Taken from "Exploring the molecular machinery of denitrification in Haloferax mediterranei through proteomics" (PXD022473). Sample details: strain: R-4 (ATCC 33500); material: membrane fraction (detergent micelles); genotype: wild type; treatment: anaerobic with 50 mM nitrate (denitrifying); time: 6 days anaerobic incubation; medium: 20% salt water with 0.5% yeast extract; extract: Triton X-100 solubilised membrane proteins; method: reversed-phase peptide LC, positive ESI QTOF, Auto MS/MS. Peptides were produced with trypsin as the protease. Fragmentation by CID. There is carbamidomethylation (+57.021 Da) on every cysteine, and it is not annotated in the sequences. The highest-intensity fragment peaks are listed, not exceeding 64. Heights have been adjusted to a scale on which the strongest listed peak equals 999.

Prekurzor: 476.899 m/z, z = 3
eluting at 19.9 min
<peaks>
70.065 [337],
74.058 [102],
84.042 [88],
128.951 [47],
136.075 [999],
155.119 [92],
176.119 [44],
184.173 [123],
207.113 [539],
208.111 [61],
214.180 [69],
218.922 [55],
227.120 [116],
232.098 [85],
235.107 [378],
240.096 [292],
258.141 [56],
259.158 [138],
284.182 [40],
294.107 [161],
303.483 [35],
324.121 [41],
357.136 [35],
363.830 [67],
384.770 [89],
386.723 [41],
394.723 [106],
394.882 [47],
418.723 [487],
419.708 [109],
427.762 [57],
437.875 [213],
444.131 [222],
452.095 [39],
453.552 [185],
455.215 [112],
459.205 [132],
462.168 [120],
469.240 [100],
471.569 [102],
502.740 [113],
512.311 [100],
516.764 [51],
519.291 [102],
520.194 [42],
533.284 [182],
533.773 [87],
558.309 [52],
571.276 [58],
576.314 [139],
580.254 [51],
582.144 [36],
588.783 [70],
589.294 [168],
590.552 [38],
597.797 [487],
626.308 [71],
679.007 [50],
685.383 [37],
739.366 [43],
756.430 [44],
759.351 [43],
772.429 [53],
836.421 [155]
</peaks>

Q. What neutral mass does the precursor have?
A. 1427.675 Da, calculated as (m/z − 1.00728) × 3.

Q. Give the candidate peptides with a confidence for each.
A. {"AYEQTPYGM(+15.99)KPK": "high"}

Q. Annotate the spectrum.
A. 519.291 [y4]; 576.314 [y5]; 739.366 [y6]; 836.421 [y7]; 418.723 [y7++]; 469.240 [y8++]; 533.284 [y9++]; 597.797 [y10++]; 235.107 [b2]; 772.429 [y7-CH4SO]; 588.783 [y10-H2O++]; 207.113 [a2]; 70.065 [Imm-P]; 136.075 [Imm-Y]

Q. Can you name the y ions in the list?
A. y4, y5, y6, y7, y8, y9 and y10.

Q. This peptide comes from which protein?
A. Large ribosomal subunit protein uL3 (rplC, I3R7Q9), residues 87 to 98.

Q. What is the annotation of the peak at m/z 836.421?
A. m/z 836.421 is due to y7, that is, the last 7 residues (PYGMKPK), charge 1+.

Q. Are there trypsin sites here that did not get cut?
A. The peptide contains none.